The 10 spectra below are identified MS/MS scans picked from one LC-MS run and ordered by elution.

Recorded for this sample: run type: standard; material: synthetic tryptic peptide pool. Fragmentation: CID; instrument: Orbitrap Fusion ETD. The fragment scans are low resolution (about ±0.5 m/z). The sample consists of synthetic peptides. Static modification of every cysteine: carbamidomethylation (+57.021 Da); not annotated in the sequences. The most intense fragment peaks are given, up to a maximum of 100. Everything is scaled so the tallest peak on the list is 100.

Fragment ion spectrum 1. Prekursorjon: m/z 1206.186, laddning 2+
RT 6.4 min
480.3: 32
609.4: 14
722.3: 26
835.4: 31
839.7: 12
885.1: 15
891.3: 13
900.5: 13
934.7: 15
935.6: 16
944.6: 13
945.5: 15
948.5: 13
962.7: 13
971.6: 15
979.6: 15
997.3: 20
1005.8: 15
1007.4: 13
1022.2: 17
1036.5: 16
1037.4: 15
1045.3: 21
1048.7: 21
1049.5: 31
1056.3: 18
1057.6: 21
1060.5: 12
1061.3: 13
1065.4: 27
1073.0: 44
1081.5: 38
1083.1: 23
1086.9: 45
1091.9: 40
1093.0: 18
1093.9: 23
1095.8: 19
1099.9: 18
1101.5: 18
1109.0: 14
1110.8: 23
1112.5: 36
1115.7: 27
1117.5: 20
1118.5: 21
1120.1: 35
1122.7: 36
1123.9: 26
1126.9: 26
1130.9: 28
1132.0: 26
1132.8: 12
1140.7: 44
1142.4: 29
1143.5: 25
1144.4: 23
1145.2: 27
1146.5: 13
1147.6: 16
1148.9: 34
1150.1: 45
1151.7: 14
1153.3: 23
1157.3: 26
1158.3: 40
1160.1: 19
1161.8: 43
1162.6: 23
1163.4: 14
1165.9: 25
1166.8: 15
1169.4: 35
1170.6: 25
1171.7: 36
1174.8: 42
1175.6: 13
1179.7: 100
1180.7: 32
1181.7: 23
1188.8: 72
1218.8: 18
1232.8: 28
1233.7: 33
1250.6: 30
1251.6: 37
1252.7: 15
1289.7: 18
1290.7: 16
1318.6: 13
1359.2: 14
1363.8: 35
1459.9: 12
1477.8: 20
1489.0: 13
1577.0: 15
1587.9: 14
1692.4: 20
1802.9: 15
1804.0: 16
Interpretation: AAAPLAAGALQLLAGSTVLLEAYAR (confidence 99%)
Mods: none
Cleavages seen: 10 of 24
Precursor neutral mass: 2410.357 Da
Order not fixed by the main ion series: P4-Q11, S16-T17, A22-R25
Marked peaks: y11 (1179.7); b13 (1161.8); y10 (1122.7); y13 (1363.8); y12-NH3 (1233.7); y4 (480.3); y11 13C (1180.7); y7 (835.4); b14 (1232.8); y10 13C (1123.9); b12 (1048.7); b17 (1477.8); b15 (1289.7); y22++ (1099.9); b11 (935.6); b15 13C (1290.7); y8 (934.7); b18 (1577.0); y5 (609.4); y15-NH3 (1587.9); b17-H2O or y14-NH3 (1459.9)

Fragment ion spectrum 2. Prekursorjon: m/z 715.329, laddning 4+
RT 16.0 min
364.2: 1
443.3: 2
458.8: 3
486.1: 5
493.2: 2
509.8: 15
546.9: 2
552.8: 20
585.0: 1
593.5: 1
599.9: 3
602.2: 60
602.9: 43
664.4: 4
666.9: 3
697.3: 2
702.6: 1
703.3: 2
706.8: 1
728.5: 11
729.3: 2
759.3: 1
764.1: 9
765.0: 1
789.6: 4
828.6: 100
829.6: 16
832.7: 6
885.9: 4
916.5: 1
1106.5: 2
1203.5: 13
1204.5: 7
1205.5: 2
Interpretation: RHLATHAEPGQEQAEPPQECVECGK (confidence 90%)
Mods: only the fixed ones
Cleavages seen: 9 of 24
Precursor neutral mass: 2857.287 Da
Order not fixed by the main ion series: R1-E8, P9-Q11, P16-E19, C20-V21, C23-K25
Marked peaks: b15++ (828.6); y10++ (602.2); b15+++ (552.8); b14+++ (509.8); y10 (1203.5); b13++ (728.5); b14++ (764.1); y10 13C (1204.5); b22+++ (832.7); b13+++ (486.1); b21+++ (789.6); b12++ (664.4); b11++ (599.9); b8++ (458.8); y11++ (666.9); b19+++ (703.3)

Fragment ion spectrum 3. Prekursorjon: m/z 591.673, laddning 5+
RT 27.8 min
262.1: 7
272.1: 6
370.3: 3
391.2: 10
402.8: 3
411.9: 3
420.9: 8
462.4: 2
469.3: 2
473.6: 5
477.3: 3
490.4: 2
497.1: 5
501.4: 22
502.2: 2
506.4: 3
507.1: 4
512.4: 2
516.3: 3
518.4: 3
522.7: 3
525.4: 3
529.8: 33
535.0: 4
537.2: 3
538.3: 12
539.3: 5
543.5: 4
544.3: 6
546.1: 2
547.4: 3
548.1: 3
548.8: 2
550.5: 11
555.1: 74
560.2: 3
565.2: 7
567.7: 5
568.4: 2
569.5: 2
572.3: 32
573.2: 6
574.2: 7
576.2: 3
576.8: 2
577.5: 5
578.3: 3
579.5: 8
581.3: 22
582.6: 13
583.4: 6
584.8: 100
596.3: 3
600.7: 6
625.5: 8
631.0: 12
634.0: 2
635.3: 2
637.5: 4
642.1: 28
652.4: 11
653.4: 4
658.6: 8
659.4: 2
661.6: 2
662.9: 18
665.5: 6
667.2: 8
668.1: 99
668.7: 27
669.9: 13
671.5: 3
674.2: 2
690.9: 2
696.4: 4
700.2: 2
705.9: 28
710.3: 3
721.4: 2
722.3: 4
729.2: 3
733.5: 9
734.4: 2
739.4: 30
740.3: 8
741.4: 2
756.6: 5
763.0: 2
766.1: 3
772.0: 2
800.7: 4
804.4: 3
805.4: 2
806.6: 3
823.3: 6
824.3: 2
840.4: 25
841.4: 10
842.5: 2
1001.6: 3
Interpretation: RDQHSQGDVENNHIENQLTSNFESR (confidence 99%)
Mods: none
Cleavages seen: 10 of 24
Precursor neutral mass: 2953.329 Da
Order not fixed by the main ion series: R1-D2, Q3-H4, S5-I14, E15-Q17, S24-R25
Marked peaks: b17+++ (668.1); y6 (739.4); b18+++ (705.9); y7 (840.4); y11++ (662.9); y4 (538.3); y5 (652.4); y7 13C (841.4); y3 (391.2); y6 13C (740.3); y2 (262.1); b2 (272.1); y4 13C (539.3); y5 13C (653.4); b4 (537.2); y6-H2O (721.4)

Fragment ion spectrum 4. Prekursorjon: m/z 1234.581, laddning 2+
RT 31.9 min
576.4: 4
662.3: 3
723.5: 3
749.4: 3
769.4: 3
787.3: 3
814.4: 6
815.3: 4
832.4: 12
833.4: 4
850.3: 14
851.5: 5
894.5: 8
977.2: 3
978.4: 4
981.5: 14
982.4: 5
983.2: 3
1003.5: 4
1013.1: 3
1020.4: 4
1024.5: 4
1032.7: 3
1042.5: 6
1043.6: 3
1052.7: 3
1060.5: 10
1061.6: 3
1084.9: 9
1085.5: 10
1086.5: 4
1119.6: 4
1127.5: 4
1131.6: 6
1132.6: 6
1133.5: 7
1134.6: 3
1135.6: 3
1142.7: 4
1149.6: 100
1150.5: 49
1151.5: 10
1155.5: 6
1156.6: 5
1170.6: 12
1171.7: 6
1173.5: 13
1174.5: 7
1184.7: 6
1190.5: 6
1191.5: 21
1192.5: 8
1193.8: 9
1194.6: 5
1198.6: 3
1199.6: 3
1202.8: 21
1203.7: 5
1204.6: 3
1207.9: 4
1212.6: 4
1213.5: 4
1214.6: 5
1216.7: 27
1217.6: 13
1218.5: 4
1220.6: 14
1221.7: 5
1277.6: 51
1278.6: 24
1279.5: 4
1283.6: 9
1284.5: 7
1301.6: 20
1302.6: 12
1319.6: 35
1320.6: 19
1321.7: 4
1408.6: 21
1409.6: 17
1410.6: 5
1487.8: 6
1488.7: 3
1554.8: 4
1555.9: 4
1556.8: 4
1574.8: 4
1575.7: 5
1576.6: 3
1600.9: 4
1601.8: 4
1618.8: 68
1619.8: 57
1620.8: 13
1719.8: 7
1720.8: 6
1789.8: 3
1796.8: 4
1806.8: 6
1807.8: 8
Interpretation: ALDSGAM[Oxidation]STPLMGAPASGNM[Oxidation]STLQK (confidence 99%)
Mods: oxidation on M7 and oxidation on M20
Cleavages seen: 12 of 24
Precursor neutral mass: 2467.147 Da
Order not fixed by the main ion series: A1-D3, S4-M7, P10-L11, P15-A16, G18-N19, S21-K25
Marked peaks: y11 (1149.6); y16 (1618.8); y16 13C (1619.8); y13 (1277.6); y11 13C (1150.5); b14 (1319.6); y13 13C (1278.6); y14 (1408.6); b12 (1191.5); b14-H2O (1301.6); b14 13C (1320.6); y14 13C (1409.6); b9 (850.3); y12 (1220.6); y9 (981.5); b12-H2O (1173.5); b14-H2O 13C (1302.6); b9-H2O (832.4); b11 (1060.5); y22++ (1084.9); y8 (894.5); b12 13C (1192.5); y18 13C (1807.8); b12-H2O 13C (1174.5); y17 (1719.8); y11-H2O (1131.6); b11-H2O (1042.5); y17 13C (1720.8); b16 (1487.8); y18 (1806.8); y9 13C (982.4); y12 13C (1221.7); b9 13C (851.5); b9-H2O 13C (833.4); y5 (576.4); b17 (1574.8); y16-H2O (1600.9); b7 (662.3); b11-H2O 13C (1043.6); b11 13C (1061.6); b8 (749.4); y18-NH3 (1789.8); b16 13C (1488.7); y6 (723.5)

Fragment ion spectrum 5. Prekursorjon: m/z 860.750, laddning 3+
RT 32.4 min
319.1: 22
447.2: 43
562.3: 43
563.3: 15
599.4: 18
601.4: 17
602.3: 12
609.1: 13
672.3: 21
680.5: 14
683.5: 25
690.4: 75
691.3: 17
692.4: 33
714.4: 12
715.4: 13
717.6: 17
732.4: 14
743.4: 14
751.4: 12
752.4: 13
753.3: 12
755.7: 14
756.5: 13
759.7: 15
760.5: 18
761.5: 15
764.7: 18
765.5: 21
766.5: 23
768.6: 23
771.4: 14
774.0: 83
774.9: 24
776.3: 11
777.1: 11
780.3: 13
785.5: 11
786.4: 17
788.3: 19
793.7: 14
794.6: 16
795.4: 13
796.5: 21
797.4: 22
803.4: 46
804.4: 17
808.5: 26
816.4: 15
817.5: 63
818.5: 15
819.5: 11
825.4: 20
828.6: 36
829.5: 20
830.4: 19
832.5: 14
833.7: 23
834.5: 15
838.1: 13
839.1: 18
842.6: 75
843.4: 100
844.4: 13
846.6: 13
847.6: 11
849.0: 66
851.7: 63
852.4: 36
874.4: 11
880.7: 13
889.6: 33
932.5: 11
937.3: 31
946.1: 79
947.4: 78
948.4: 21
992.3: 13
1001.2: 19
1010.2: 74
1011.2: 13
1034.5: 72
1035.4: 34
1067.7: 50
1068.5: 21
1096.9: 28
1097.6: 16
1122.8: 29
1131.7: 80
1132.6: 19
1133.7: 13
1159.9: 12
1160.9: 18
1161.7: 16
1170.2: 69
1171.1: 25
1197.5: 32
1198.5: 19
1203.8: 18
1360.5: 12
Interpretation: LQPVHSPSSSLSYYSSGLQDGAGSR (confidence 99%)
Mods: none
Cleavages seen: 10 of 24
Precursor neutral mass: 2579.228 Da
Order not fixed by the main ion series: L1-Q2, P3-Y13, S16-G17, G21-A22, G23-S24
Marked peaks: y9-NH3 (843.4); b14++ (774.0); b22++ (1131.7); b18++ (946.1); y7 (690.4); b19++ (1010.2); y11 (1034.5); y23++ (1170.2); b15++ (817.5); b20++ (1067.7); y8 (803.4); y5 (447.2); y6 (562.3); y11 13C (1035.4); b13++ (692.4); b17++ (889.6); y12 (1197.5); b15-H2O++ (808.5); b13-H2O++ (683.5); y3 (319.1); y12 13C (1198.5); b24++ (1203.8); y12++ (599.4); y8-NH3 (786.4); y7 13C (691.3); y8 13C (804.4); y6 13C (563.3); y9-NH3 13C (844.4)

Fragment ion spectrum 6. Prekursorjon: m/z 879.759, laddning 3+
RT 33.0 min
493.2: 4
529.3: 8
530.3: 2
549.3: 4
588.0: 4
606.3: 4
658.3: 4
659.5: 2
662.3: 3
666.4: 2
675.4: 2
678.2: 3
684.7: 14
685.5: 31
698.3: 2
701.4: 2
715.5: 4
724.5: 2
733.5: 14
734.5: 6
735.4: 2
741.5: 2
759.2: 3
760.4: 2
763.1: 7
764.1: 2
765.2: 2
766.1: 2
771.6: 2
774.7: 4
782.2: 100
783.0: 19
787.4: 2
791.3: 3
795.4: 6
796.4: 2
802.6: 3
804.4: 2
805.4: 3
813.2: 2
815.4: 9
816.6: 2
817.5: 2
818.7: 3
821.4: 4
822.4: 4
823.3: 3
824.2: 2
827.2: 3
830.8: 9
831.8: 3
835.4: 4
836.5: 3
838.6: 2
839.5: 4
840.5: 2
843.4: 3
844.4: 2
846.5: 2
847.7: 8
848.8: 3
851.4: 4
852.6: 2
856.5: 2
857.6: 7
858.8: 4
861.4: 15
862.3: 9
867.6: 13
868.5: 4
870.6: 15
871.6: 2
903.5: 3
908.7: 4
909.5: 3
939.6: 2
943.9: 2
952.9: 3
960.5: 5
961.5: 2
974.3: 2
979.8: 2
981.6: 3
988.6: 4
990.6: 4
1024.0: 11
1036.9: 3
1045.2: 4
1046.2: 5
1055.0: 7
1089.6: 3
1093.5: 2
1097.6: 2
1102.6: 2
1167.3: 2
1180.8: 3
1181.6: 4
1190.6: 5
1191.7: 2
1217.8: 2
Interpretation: QGICRLETSESSVTEGGIALDETGK (confidence 99%)
Mods: only the fixed ones
Cleavages seen: 8 of 24
Precursor neutral mass: 2636.255 Da
Order not fixed by the main ion series: Q1-V13, D21-K25
Marked peaks: y7 (733.5); b16++ (867.6); b15-H2O++ or b15-NH3++ (830.8); y7 13C (734.5); y12 (1190.6); y10 (960.5); y5 (549.3); y9 (903.5); y6 (662.3); y11 (1089.6); y8 (846.5); y12 13C (1191.7); y10 13C (961.5)

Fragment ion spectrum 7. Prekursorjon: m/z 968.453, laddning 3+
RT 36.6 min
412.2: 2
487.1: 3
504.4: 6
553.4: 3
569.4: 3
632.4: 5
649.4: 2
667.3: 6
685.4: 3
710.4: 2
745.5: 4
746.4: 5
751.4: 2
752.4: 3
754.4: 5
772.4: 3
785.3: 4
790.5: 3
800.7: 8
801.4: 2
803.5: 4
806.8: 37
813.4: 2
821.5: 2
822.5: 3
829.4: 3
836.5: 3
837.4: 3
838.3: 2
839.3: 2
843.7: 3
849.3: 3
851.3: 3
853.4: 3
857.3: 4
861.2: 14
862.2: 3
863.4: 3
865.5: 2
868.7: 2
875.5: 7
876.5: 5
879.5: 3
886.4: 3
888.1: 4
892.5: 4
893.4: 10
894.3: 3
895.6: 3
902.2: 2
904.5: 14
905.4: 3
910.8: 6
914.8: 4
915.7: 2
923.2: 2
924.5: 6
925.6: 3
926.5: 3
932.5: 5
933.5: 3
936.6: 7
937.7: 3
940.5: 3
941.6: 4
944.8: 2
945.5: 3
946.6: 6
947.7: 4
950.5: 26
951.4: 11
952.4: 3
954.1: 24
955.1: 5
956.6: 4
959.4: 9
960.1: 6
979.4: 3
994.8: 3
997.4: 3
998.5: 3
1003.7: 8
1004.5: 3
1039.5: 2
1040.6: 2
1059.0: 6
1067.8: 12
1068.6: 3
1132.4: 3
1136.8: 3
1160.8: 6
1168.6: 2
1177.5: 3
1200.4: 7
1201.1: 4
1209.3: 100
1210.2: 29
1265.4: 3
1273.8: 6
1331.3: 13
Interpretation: ELDEPGEQVSVHTGEQEM[Oxidation]FLQETVR (confidence 99%)
Mods: oxidation on M18
Cleavages seen: 12 of 24
Precursor neutral mass: 2902.337 Da
Order not fixed by the main ion series: E1-L2, D3-E4, P5-E7, S10-V11, H12-Q16, E22-R25
Marked peaks: y21++ (1209.3); y21+++ (806.8); y16++ (954.1); y14++ (861.2); y23++ (1331.3); y18++ (1067.8); y17++ (1003.7); y4 (504.4); y5 (632.4); y7 (892.5); y6 (745.5); y9 (1168.6); y8 (1039.5)

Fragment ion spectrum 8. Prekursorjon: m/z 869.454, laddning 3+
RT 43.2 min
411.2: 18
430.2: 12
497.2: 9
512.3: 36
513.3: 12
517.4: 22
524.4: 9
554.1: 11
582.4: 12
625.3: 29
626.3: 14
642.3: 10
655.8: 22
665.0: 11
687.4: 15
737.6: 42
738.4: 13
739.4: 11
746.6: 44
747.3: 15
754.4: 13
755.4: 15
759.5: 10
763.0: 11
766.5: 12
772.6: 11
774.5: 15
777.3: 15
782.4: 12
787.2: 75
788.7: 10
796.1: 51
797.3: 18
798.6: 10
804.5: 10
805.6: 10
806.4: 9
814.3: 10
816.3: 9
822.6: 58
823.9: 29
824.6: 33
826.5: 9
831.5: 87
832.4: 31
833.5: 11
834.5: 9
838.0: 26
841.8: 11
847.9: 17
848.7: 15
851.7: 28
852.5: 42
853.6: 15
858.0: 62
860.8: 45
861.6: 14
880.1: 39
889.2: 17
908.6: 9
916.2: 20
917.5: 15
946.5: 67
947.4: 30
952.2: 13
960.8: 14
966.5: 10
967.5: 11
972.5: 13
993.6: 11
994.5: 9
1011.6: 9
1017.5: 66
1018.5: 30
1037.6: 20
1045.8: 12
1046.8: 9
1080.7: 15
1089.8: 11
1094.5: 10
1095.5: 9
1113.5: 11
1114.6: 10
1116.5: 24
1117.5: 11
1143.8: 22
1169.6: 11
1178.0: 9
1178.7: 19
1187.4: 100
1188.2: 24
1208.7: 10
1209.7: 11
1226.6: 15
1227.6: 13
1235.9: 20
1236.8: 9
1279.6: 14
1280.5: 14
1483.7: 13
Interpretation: HPSTLQLPHLGFYVANGSGLSPSAR (confidence 90%)
Mods: none
Cleavages seen: 9 of 24
Precursor neutral mass: 2605.340 Da
Order not fixed by the main ion series: H1-L7, P8-H9, L10-F12, A15-G17, G19-L20, P22-R25
Marked peaks: y9 or b15++ (831.5); b15-H2O++ (822.6); b14++ (796.1); b13++ (746.6); b13-H2O++ (737.6); y5 (517.4); b7 (777.3); y7 (687.4); y8 (774.5); b18++ (960.8); y4 (430.2); b20++ (1045.8); b9-H2O (993.6); b12++ (665.0); y16++ (798.6); b9 (1011.6)

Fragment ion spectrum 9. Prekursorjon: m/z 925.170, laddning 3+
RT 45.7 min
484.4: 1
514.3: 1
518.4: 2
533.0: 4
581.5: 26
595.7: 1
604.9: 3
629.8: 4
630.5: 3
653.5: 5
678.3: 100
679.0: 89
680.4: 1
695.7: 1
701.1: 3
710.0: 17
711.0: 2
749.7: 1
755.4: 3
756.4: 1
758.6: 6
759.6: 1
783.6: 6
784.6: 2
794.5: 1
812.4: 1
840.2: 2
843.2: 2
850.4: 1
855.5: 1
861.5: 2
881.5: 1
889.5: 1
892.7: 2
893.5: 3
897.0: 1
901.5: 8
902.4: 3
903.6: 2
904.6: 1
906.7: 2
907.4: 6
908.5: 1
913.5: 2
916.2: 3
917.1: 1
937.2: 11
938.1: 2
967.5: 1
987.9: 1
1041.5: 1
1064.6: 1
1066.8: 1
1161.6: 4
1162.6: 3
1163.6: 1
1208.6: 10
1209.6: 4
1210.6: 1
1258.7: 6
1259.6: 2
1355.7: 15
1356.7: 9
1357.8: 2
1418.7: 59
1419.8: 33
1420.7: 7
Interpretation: SLNERAETPPLPIPPPPPDIQPLER (confidence 99%)
Mods: none
Cleavages seen: 6 of 24
Precursor neutral mass: 2772.488 Da
Order not fixed by the main ion series: S1-T8, P9-L11, P12-I13, P16-D19, I20-R25
Marked peaks: y12++ (678.3); b13 (1418.7); b13 13C (1419.8); y10++ (581.5); b13++ (710.0); y12 (1355.7); y17++ (937.2); b11 (1208.6); y12 13C (1356.7); b8 (901.5); b14++ (758.6); y14++ (783.6); y11 (1258.7); y10 (1161.6); b11 13C (1209.6); y11++ (629.8); b8 13C (902.4); b13-H2O++ (701.1); y10 13C (1162.6); b11++ (604.9); y6 (755.4); y11 13C (1259.6); y6 13C (756.4)

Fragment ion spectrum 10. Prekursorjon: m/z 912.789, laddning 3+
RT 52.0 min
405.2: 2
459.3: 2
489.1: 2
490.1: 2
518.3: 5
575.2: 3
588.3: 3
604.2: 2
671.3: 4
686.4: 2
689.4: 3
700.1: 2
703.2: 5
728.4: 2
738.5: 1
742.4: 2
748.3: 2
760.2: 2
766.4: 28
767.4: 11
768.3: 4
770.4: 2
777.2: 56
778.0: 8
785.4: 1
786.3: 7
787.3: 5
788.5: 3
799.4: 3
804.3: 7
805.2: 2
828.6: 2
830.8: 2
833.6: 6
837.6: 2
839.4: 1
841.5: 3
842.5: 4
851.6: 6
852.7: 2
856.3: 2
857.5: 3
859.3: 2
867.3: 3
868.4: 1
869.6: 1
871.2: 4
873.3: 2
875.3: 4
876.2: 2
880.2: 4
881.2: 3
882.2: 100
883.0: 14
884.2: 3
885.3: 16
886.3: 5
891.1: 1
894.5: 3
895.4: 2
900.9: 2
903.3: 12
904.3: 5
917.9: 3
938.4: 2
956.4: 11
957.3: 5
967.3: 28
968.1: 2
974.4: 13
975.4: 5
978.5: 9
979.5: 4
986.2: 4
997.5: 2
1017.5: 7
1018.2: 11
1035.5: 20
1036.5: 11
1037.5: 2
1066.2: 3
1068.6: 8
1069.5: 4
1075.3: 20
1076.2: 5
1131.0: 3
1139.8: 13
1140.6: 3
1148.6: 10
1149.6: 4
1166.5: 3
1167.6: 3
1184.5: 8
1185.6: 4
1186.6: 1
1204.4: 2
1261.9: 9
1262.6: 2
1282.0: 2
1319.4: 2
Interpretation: VDDEEDTVAPLPGHLLGPDPYALFR (confidence 99%)
Mods: none
Cleavages seen: 15 of 24
Precursor neutral mass: 2735.345 Da
Order not fixed by the main ion series: V1-D2, D3-E4, H14-L15, P18-D19, P20-R25
Marked peaks: y16++ (882.2); y14++ (777.2); y6 (766.4); y18++ (967.3); y9 (1035.5); y20++ (1075.3); b8-H2O (885.3); y21++ (1139.8); b9 (974.4); b8 (903.3); y6 13C (767.4); y9 13C (1036.5); b9-H2O (956.4); y10 (1148.6); y23++ (1261.9); y8 (978.5); b11 (1184.5); b7 (804.3); b16++ (851.6); y15++ (833.6); b8-H2O 13C (886.3); b9 13C (975.4); b9-H2O 13C (957.3); b8 13C (904.3); b6 (703.2); y10 13C (1149.6); b11 13C (1185.6); y8 13C (979.5); b5 (588.3); b11-H2O (1166.5); y12++ (700.1); y13++ (728.4); b7 13C (805.2); b4 (459.3)